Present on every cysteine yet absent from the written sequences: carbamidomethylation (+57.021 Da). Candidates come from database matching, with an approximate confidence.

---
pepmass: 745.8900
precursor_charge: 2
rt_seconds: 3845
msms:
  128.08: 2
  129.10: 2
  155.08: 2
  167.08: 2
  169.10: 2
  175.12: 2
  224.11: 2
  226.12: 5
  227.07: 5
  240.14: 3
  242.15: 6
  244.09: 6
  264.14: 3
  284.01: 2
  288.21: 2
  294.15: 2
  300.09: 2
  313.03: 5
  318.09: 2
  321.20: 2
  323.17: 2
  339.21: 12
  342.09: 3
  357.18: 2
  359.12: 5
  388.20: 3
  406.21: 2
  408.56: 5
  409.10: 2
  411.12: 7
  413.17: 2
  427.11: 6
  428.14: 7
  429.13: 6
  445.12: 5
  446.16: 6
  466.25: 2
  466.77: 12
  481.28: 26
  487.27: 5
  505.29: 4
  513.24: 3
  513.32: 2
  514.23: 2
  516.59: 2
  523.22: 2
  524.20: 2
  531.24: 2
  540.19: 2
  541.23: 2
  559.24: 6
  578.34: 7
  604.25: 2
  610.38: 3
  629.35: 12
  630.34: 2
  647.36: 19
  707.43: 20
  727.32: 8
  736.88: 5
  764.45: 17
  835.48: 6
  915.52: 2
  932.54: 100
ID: QDDSLPAGPPPQIR - 99%
Calculated monoisotopic mass: 1489.7525 Da
Error: +8.7 ppm
Explained intensity: 61%
Bonds covered: 11 of 13
Peak labels: y_1 175.12; y_2 288.21; y_4 513.32; y_5 610.38; y_6 707.43; y_7 764.45; y_8 835.48; y_9 932.54; y_9++ 466.77; b_2 244.09; b_3 359.12; b_4 446.16; b_5 559.24; b_2-NH3 227.07; b_3-NH3 342.09; b_4-H2O 428.14; b_4-NH3 429.13; b_5-H2O 541.23; a_5 531.24; p-H2O++ 736.88; int GP 155.08; int PA 169.10; int PQ 226.12; int QI 242.15; int DDS-H2O 300.09; int DDS 318.09; int PPQ 323.17; int PQI 339.21

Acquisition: Species of origin: Homo sapiens. Fragmentation = HCD.